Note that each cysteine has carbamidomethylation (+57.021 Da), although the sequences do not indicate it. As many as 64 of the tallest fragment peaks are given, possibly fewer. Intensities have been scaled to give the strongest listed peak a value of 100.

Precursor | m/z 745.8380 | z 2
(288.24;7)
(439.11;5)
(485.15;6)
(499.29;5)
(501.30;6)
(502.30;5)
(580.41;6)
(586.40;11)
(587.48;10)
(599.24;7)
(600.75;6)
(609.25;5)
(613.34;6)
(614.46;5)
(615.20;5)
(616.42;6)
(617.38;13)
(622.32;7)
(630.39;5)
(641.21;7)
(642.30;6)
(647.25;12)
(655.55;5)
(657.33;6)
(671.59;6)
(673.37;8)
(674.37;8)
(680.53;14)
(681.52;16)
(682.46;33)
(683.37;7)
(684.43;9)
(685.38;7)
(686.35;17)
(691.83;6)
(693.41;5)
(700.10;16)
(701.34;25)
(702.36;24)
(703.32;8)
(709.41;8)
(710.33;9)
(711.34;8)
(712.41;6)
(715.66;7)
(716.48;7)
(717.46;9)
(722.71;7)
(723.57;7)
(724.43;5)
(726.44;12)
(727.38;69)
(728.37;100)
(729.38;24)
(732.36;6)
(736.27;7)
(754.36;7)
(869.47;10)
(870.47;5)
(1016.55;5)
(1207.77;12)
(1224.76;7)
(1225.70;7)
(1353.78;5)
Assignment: none found

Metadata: Organism of origin: Homo sapiens. For digestion, trypsin was used. The peptide ions were fragmented by CID. Low-resolution MS/MS; allow 0.5 m/z on fragment masses.